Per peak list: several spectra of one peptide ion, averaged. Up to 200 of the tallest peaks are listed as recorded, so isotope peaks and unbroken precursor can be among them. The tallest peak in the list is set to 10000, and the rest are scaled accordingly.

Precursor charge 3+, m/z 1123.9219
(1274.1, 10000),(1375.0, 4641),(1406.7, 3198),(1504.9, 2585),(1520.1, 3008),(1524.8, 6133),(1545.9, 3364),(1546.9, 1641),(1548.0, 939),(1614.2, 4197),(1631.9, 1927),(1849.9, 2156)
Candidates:
#1 [iTRAQ8plex]-GTGTANQC[Carbamidomethyl]PTIDGGSETFSFK[iTRAQ8plex]PGK[iTRAQ8plex]	60%
What each peak is: y20^2 1375.0; y23^2 1504.9; y8 1520.1; y9-NH3 1631.9; y12 1849.9

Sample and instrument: Organism of origin: Arabidopsis thaliana. Fragmentation | CID. Fragment tolerance: 0.5 m/z.